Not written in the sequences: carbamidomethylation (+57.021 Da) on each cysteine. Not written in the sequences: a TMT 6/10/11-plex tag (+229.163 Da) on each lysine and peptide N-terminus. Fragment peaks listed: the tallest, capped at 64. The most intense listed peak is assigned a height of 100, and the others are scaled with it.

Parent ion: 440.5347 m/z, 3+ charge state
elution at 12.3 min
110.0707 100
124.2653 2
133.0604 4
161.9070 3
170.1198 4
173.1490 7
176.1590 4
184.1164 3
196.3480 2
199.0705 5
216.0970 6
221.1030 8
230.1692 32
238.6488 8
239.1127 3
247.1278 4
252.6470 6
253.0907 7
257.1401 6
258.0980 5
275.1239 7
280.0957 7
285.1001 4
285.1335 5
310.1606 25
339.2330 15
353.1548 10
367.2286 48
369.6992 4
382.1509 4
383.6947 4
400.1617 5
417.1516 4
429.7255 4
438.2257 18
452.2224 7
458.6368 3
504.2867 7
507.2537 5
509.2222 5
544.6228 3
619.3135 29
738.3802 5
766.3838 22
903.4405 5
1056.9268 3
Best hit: HHDFHHM(ox)N
Posterior probability: 99%
Not ruled out: none in contention
Error: -0.4 ppm; Order not shown by the fragments: none
Fragment assignments: 110.0707 is H immonium; 133.0604 is y1; 184.1164 is b1²⁺; 216.0970 is y2-CH4SO; 230.1692 is tag ion; 247.1278 is int HH-CO; 252.6470 is b2²⁺; 253.0907 is int HD; 257.1401 is int FH-CO; 275.1239 is int HH; 280.0957 is y2; 285.1001 is int HM(ox); 285.1335 is int FH; 310.1606 is b3²⁺; 339.2330 is a1; 353.1548 is y3-CH4SO; 367.2286 is b1; 383.6947 is b4²⁺; 400.1617 is int HDF; 417.1516 is y3; 452.2224 is b5²⁺; 504.2867 is b2; 619.3135 is b3; 766.3838 is b4; 903.4405 is b5

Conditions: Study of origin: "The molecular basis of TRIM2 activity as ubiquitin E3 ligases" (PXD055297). Organisms in this study: Homo sapiens and Mus musculus. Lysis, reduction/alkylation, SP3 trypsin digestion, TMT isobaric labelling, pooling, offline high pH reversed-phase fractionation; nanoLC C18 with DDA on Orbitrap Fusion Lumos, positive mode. Peptides were generated by digestion with trypsin. Ions fragmented via HCD.